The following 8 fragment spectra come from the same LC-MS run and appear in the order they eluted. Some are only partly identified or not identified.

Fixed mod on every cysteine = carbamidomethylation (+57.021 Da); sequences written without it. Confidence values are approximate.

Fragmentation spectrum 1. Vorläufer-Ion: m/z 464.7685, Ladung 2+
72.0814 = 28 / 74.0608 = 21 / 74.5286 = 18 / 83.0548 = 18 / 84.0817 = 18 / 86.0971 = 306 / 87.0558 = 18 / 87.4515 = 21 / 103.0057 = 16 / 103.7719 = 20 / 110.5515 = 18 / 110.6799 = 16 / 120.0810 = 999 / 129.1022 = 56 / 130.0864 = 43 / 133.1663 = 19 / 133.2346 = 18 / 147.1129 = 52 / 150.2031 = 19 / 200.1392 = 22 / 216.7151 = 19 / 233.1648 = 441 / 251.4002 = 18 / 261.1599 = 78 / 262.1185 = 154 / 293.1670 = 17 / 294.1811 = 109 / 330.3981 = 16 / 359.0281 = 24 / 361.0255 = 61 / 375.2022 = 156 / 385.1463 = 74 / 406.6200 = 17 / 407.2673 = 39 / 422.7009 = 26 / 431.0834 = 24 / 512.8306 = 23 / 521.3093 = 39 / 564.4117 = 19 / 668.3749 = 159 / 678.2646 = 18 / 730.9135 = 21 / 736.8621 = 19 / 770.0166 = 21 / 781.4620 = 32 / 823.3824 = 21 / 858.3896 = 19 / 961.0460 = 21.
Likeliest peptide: FLFNLFK
Estimated probability: 0.95
Could also be: none in contention
Share of listed intensity explained: 79%
Species: Dicentrarchus labrax
Measured neutral mass: 927.522 Da
Residues whose order the peaks leave open: none
Ion assignments:
72.0814 = 28 none / 74.0608 = 21 none / 74.5286 = 18 none / 83.0548 = 18 none / 84.0817 = 18 imm(K-NH3) / 86.0971 = 306 imm(L/I) / 87.0558 = 18 imm(N) / 87.4515 = 21 none / 103.0057 = 16 none / 103.7719 = 20 none / 110.5515 = 18 none / 110.6799 = 16 none / 120.0810 = 999 imm(F) / 129.1022 = 56 y1-H2O / 130.0864 = 43 y1-NH3 / 133.1663 = 19 none / 133.2346 = 18 none / 147.1129 = 52 y1 / 150.2031 = 19 none / 200.1392 = 22 none / 216.7151 = 19 none / 233.1648 = 441 a2 / 251.4002 = 18 none / 261.1599 = 78 b2 / 262.1185 = 154 internal-FN / 293.1670 = 17 none / 294.1811 = 109 y2 / 330.3981 = 16 none / 359.0281 = 24 none / 361.0255 = 61 none / 375.2022 = 156 internal-LFN / 385.1463 = 74 none / 406.6200 = 17 none / 407.2673 = 39 y3 / 422.7009 = 26 none / 431.0834 = 24 none / 512.8306 = 23 none / 521.3093 = 39 y4 / 564.4117 = 19 none / 668.3749 = 159 y5 / 678.2646 = 18 none / 730.9135 = 21 none / 736.8621 = 19 none / 770.0166 = 21 none / 781.4620 = 32 y6 / 823.3824 = 21 none / 858.3896 = 19 none / 961.0460 = 21 none.

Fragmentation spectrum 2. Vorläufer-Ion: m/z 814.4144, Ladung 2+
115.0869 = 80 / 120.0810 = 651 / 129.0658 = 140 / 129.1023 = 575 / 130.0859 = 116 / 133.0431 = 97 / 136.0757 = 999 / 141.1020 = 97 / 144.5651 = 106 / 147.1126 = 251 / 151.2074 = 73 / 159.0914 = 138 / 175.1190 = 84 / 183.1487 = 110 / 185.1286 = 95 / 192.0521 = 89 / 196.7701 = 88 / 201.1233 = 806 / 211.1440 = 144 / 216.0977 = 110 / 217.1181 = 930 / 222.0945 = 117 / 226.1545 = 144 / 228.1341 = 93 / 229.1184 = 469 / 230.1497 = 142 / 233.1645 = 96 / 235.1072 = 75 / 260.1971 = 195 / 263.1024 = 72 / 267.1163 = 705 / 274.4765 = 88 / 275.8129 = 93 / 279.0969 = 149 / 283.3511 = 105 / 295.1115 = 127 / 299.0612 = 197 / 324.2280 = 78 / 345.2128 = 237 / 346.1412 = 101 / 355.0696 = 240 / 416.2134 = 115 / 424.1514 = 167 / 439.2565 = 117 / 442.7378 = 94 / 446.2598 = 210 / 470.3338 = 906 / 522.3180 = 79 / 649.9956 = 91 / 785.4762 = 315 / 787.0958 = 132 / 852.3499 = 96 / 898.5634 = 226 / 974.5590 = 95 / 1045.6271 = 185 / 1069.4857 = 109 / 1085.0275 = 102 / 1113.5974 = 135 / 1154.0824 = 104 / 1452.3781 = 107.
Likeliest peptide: DLYDFSSQLLTKPT
Estimated probability: 0.90
Could also be: none in contention
Share of listed intensity explained: 36%
Measured neutral mass: 1626.814 Da
Residues whose order the peaks leave open: D1-L2, Y3-F5, S6-L9, P13-T14
Ion assignments:
115.0869 = 80 none / 120.0810 = 651 imm(F) / 129.0658 = 140 none / 129.1023 = 575 none / 130.0859 = 116 none / 133.0431 = 97 none / 136.0757 = 999 imm(Y) / 141.1020 = 97 none / 144.5651 = 106 none / 147.1126 = 251 none / 151.2074 = 73 none / 159.0914 = 138 none / 175.1190 = 84 none / 183.1487 = 110 none / 185.1286 = 95 none / 192.0521 = 89 none / 196.7701 = 88 none / 201.1233 = 806 a2 / 211.1440 = 144 none / 216.0977 = 110 none / 217.1181 = 930 y2 / 222.0945 = 117 none / 226.1545 = 144 none / 228.1341 = 93 none / 229.1184 = 469 b2 / 230.1497 = 142 none / 233.1645 = 96 none / 235.1072 = 75 none / 260.1971 = 195 none / 263.1024 = 72 none / 267.1163 = 705 none / 274.4765 = 88 none / 275.8129 = 93 none / 279.0969 = 149 none / 283.3511 = 105 none / 295.1115 = 127 none / 299.0612 = 197 none / 324.2280 = 78 none / 345.2128 = 237 y3 / 346.1412 = 101 none / 355.0696 = 240 none / 416.2134 = 115 internal-SSQL / 424.1514 = 167 none / 439.2565 = 117 none / 442.7378 = 94 none / 446.2598 = 210 y4 / 470.3338 = 906 none / 522.3180 = 79 none / 649.9956 = 91 none / 785.4762 = 315 none / 787.0958 = 132 none / 852.3499 = 96 none / 898.5634 = 226 none / 974.5590 = 95 y9 / 1045.6271 = 185 none / 1069.4857 = 109 b9 / 1085.0275 = 102 none / 1113.5974 = 135 none / 1154.0824 = 104 none / 1452.3781 = 107 none.

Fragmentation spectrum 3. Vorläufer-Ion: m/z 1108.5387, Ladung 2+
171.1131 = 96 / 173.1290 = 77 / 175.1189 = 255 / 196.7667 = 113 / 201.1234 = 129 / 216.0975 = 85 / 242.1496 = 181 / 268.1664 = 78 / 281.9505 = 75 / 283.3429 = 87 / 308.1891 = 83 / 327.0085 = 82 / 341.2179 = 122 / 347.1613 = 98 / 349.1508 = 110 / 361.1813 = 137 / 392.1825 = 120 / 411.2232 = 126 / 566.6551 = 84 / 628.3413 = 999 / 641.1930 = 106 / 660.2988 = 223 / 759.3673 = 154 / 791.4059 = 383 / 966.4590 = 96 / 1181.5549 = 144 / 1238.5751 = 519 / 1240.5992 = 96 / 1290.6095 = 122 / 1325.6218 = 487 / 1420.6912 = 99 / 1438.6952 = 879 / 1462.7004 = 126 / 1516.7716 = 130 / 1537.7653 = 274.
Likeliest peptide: unidentified
Measured neutral mass: 2215.063 Da

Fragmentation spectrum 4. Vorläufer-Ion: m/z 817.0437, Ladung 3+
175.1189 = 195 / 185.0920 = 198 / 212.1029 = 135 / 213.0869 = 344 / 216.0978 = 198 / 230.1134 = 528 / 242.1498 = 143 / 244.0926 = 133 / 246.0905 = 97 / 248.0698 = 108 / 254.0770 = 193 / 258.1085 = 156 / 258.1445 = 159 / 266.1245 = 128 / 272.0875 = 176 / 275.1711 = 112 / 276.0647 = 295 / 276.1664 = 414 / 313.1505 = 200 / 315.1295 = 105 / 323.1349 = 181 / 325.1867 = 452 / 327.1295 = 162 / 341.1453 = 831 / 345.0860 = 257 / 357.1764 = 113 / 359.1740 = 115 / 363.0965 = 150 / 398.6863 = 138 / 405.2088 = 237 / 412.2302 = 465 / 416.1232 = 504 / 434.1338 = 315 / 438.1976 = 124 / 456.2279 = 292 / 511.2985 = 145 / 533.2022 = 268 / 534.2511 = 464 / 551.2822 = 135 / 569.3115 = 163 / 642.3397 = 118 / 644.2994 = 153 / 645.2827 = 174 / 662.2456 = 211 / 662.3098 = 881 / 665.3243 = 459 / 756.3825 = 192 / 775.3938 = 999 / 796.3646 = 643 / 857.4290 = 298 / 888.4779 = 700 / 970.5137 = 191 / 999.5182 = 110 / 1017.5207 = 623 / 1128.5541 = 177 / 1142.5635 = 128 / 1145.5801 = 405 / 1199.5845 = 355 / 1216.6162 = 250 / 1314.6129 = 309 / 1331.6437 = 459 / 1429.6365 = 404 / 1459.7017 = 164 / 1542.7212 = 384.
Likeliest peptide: DCSAVESQLQDAQELLQEETR
Estimated probability: 0.99
Could also be: none in contention
Share of listed intensity explained: 58%
Species: Dicentrarchus labrax
Measured neutral mass: 2448.109 Da
Residues whose order the peaks leave open: D1-C2, S7-L9
Ion assignments:
175.1189 = 195 y1 / 185.0920 = 198 none / 212.1029 = 135 none / 213.0869 = 344 none / 216.0978 = 198 internal-SQ / 230.1134 = 528 internal-QE-CO / 242.1498 = 143 internal-QL / 244.0926 = 133 internal-QD / 246.0905 = 97 none / 248.0698 = 108 a2 / 254.0770 = 193 none / 258.1085 = 156 internal-QE / 258.1445 = 159 internal-SAV / 266.1245 = 128 none / 272.0875 = 176 none / 275.1711 = 112 none / 276.0647 = 295 b2 / 276.1664 = 414 y2 / 313.1505 = 200 none / 315.1295 = 105 internal-QDA / 323.1349 = 181 none / 325.1867 = 452 none / 327.1295 = 162 none / 341.1453 = 831 none / 345.0860 = 257 b3-H2O / 357.1764 = 113 internal-LQD / 359.1740 = 115 none / 363.0965 = 150 b3 / 398.6863 = 138 none / 405.2088 = 237 y3 / 412.2302 = 465 none / 416.1232 = 504 b4-H2O / 434.1338 = 315 b4 / 438.1976 = 124 none / 456.2279 = 292 none / 511.2985 = 145 none / 533.2022 = 268 b5 / 534.2511 = 464 y4 / 551.2822 = 135 none / 569.3115 = 163 none / 642.3397 = 118 none / 644.2994 = 153 y5-H2O / 645.2827 = 174 y5-NH3 / 662.2456 = 211 b6 / 662.3098 = 881 y5 / 665.3243 = 459 none / 756.3825 = 192 none / 775.3938 = 999 y6 / 796.3646 = 643 none / 857.4290 = 298 none / 888.4779 = 700 y7 / 970.5137 = 191 none / 999.5182 = 110 y8-H2O / 1017.5207 = 623 y8 / 1128.5541 = 177 y9-NH3 / 1142.5635 = 128 none / 1145.5801 = 405 y9 / 1199.5845 = 355 y10-NH3 / 1216.6162 = 250 y10 / 1314.6129 = 309 y11-NH3 / 1331.6437 = 459 y11 / 1429.6365 = 404 none / 1459.7017 = 164 y12 / 1542.7212 = 384 none.

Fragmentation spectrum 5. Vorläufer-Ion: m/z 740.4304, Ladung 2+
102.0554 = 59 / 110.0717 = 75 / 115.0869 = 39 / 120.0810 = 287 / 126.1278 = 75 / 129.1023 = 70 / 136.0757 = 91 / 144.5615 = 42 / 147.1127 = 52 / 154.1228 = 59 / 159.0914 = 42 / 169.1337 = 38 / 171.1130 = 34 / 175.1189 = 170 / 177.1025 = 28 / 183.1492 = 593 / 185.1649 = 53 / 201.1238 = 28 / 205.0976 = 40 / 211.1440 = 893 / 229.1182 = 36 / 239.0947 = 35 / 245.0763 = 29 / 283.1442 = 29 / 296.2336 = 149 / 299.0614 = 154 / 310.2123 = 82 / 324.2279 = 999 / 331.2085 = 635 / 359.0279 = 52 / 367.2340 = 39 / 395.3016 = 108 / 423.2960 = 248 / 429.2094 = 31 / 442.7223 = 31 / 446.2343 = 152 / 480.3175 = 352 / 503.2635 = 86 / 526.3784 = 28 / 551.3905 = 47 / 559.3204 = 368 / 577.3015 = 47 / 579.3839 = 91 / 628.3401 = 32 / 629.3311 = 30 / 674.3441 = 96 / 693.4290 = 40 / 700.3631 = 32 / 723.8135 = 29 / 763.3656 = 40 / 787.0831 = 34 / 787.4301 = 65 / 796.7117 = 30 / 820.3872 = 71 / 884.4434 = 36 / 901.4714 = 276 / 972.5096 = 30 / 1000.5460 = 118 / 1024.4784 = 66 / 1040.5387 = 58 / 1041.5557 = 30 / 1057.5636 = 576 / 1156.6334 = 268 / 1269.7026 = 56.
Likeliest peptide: no peptide assigned
Measured neutral mass: 1478.846 Da

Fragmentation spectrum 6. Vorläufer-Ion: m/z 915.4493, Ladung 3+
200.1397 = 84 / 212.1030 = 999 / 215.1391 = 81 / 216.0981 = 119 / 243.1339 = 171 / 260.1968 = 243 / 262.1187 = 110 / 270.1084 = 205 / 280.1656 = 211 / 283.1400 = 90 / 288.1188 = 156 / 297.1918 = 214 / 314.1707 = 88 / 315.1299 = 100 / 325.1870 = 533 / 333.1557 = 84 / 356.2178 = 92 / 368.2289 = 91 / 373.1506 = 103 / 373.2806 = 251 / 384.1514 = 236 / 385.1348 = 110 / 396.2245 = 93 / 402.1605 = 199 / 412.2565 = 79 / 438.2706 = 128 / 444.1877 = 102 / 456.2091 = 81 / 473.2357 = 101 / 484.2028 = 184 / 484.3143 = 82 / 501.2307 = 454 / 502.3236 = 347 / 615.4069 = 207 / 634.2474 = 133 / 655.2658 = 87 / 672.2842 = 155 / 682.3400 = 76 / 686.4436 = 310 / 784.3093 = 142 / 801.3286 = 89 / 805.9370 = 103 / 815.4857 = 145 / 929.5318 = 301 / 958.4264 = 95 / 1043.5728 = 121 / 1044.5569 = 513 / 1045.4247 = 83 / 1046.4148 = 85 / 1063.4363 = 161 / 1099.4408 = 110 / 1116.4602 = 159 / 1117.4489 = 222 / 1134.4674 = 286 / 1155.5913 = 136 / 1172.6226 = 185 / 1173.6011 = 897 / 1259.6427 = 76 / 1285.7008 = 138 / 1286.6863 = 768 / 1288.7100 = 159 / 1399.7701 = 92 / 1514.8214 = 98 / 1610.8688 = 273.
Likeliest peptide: no peptide assigned
Measured neutral mass: 2743.326 Da

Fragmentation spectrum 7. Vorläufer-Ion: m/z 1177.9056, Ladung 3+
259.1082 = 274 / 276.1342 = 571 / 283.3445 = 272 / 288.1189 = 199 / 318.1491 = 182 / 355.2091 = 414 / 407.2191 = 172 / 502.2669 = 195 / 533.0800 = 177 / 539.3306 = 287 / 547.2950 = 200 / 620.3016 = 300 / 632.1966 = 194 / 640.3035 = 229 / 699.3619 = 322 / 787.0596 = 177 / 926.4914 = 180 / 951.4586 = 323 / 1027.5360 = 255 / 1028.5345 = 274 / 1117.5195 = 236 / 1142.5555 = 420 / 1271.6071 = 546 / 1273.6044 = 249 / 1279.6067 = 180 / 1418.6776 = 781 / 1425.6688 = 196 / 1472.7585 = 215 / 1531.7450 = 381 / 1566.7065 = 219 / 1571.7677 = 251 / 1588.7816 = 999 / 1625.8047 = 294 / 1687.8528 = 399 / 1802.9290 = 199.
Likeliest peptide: not identified
Measured neutral mass: 3530.695 Da

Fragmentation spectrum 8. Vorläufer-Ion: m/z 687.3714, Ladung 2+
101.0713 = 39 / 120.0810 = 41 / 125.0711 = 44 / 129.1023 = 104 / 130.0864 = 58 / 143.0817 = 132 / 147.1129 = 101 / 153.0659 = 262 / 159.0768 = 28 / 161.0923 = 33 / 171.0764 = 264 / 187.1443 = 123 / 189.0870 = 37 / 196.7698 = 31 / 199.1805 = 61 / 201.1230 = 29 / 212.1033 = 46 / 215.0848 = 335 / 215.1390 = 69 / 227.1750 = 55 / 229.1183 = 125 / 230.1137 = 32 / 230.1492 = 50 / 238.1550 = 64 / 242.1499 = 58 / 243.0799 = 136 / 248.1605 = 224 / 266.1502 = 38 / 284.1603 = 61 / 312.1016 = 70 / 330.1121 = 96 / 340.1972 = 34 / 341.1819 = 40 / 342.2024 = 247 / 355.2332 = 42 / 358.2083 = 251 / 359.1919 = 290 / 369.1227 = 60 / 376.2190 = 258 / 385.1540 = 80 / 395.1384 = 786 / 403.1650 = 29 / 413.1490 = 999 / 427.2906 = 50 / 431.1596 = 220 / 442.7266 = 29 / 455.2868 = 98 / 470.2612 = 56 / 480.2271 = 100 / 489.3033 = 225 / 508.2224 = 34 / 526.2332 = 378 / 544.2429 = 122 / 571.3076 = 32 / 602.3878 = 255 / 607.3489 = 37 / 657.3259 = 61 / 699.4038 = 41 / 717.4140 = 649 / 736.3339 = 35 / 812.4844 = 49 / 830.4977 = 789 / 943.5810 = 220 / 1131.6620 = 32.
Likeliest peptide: unknown
Measured neutral mass: 1372.728 Da

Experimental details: The material is from Dicentrarchus labrax. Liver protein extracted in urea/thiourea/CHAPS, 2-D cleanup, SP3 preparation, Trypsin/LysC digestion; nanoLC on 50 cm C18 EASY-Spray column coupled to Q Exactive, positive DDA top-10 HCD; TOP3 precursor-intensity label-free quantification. Sample conditions: material: liver; time: 85 days of feeding. Digested with trypsin. The mass spectrometer used for acquisition was Q Exactive.